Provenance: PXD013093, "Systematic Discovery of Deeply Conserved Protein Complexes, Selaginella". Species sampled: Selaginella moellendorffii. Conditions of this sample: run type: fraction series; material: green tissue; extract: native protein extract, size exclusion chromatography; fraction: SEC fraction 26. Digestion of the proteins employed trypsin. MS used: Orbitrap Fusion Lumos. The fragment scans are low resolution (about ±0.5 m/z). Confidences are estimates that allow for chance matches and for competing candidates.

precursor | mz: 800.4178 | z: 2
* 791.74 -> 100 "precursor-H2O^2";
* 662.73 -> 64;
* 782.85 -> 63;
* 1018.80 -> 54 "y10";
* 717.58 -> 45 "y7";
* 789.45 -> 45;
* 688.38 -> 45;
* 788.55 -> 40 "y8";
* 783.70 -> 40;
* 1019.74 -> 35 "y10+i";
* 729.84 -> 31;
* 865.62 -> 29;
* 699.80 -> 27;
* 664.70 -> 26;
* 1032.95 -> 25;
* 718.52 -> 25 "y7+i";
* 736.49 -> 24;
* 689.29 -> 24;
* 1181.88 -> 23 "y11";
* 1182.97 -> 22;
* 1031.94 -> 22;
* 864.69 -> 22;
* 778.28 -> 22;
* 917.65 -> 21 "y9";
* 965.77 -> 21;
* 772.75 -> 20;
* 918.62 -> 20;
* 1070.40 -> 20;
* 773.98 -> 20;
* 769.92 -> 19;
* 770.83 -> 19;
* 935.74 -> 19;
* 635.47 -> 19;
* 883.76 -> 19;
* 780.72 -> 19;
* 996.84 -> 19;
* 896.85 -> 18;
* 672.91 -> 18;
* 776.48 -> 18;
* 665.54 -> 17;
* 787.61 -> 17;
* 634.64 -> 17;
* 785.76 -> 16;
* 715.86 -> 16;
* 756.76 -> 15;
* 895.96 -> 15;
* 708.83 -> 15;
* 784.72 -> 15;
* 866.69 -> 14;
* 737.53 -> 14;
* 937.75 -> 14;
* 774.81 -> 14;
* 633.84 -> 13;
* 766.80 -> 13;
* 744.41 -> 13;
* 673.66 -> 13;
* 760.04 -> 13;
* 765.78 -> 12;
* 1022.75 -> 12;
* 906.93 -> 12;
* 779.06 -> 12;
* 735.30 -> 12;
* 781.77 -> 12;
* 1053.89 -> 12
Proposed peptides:
#1 LASFYTEAGLDTIAK (0.99)
PTMs: none; Precursor mass error: +1.2 ppm; Explained intensity: 23%; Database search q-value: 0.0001; Order taken from the database: L1-F4, G9-K15